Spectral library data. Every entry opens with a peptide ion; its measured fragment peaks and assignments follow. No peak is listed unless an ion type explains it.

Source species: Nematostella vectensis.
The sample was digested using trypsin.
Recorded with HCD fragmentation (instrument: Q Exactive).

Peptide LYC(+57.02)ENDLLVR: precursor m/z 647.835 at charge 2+
[
133.04, int 216 imm. C(cam)
136.08, int 999 imm. Y
175.12, int 255 y1
249.16, int 554 a2
274.19, int 112 y2
277.16, int 148 b2
729.43, int 226 y6
858.47, int 261 y7
1018.50, int 556 y8
]
ID confidence: 0.90